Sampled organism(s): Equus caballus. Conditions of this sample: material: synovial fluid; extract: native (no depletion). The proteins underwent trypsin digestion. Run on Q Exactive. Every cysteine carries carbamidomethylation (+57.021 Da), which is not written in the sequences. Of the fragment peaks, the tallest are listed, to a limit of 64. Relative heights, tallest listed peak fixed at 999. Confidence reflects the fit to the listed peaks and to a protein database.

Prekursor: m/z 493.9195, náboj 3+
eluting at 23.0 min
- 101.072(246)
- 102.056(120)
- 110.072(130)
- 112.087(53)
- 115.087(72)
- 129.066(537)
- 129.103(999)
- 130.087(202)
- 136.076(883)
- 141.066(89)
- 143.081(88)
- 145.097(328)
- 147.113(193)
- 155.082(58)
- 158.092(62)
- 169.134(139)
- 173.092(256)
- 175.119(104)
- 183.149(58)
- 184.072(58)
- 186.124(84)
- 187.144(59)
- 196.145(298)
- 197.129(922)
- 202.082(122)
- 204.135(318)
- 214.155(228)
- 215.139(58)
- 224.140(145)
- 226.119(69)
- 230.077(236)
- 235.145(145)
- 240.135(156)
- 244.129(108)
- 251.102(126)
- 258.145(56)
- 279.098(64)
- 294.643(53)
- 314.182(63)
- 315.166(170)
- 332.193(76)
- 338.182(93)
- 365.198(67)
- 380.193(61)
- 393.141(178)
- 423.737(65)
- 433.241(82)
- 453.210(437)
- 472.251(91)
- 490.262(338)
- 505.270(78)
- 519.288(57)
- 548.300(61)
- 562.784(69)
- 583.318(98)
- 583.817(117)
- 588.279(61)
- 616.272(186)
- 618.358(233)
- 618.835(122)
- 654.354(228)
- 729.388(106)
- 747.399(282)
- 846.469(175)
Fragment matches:
| m/z | ion |
|---|---|
| 147.113 | y1 |
| 204.135 | y2 |
| 332.193 | y3 |
| 433.241 | y4 |
| 490.262 | y5 |
| 618.358 | y6 |
| 747.399 | y7 |
| 846.469 | y8 |
| 423.737 | y8++ |
| 505.270 | y9++ |
| 562.784 | y10++ |
| 129.103 | y1-H2O |
| 130.087 | y1-NH3 |
| 186.124 | y2-H2O |
| 314.182 | y3-H2O |
| 315.166 | y3-NH3 |
| 472.251 | y5-H2O |
| 729.388 | y7-H2O |
| 365.198 | y7-H2O++ |
| 224.140 | b2-H2O |
| 338.182 | b3-H2O |
| 453.210 | b4-H2O |
| 616.272 | b5-H2O |
| 101.072 | a1 |
| 214.155 | a2 |
| 202.082 | internal ND-CO |
| 230.077 | internal ND |
| 240.135 | internal EK-H2O |
| 251.102 | internal DY-CO |
| 258.145 | internal EK |
| 279.098 | internal DY |
| 393.141 | internal NDY |
| 102.056 | immonium E |
| 136.076 | immonium Y |
Ranking:
1) QINDYVEKGTQGK [99%]
PTMs: none
Formula: C63H102N18O23
Monoisotopic mass: 1478.7365 Da
Intensity explained: 61%
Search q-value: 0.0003
Stretches of unproven order: Q1-N3